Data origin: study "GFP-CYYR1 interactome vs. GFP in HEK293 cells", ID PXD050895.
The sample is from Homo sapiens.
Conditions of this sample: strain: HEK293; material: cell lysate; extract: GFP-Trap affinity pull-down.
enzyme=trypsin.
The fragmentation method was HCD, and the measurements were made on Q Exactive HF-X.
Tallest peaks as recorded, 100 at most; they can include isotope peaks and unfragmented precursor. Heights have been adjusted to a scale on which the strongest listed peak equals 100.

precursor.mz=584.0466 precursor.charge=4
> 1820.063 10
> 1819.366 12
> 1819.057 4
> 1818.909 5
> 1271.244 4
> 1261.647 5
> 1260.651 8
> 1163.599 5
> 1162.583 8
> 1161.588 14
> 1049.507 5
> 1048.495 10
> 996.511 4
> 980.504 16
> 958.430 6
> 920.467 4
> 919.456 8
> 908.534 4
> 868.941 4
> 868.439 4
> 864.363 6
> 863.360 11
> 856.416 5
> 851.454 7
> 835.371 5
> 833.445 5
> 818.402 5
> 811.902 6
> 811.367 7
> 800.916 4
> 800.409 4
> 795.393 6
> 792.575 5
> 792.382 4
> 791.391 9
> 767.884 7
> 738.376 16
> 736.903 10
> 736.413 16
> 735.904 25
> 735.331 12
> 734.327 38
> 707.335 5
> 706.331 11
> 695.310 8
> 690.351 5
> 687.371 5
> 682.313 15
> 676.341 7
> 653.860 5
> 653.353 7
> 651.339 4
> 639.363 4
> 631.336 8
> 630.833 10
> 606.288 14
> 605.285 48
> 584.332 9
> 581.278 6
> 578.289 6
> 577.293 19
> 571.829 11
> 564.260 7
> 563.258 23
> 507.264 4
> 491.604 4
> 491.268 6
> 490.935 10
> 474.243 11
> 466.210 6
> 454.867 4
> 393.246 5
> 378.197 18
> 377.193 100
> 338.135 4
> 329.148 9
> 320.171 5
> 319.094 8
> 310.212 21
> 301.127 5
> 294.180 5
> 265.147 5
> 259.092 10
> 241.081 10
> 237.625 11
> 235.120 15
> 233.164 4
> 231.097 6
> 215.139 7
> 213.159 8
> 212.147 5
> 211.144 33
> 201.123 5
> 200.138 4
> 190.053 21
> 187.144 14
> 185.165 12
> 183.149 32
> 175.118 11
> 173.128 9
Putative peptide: RYGPMEEPLVIEKDLPHYF
Estimated probability: 99%
Next best: n/a
Mods: none
Monoisotopic mass: 2332.1562 Da
Precursor mass error: +0.5 ppm
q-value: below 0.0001
Protein: Phospholipid hydroperoxide glutathione peroxidase GPX4 (GPX4, P36969)
Position in protein: 179-197
Organism: Homo sapiens
Observed mass: 2332.157 Da
Stretches of unproven order: R1-Y2, K13-D14, Y18-F19
Peak assignments: 183.149 = int PL-28; 185.165 = int LV-28; 211.144 = int PL; 212.147 = int PL isotope; 213.159 = int LV; 231.097 = int EE-28; 237.625 = b4^2+; 241.081 = int EE-18; 259.092 = int EE; 301.127 = int HY; 310.212 = int PLV; 320.171 = b2; 329.148 = y2; 377.193 = b3; 378.197 = b3 isotope; 466.210 = y3; 474.243 = b4; 490.935 = y12^3+; 491.268 = y12^3+ isotope; 491.604 = y12^3+ 2nd isotope; 563.258 = y4; 564.260 = y4 isotope; 605.285 = b5; 606.288 = b5 isotope; 630.833 = y10^2+; 631.336 = y10^2+ isotope; 676.341 = y5; 687.371 = y11^2+; 706.331 = a6; 707.335 = a6 isotope; 734.327 = b6; 735.331 = b6 isotope; 735.904 = y12^2+; 800.409 = y13^2+; 800.916 = y13^2+ isotope; 835.371 = a7; 856.416 = y14-17^2+; 863.360 = b7; 864.363 = b7 isotope; 919.456 = y7; 920.467 = y7 isotope; 1048.495 = y8; 1049.507 = y8 isotope; 1161.588 = y9; 1162.583 = y9 isotope; 1260.651 = y10; 1261.647 = y10 isotope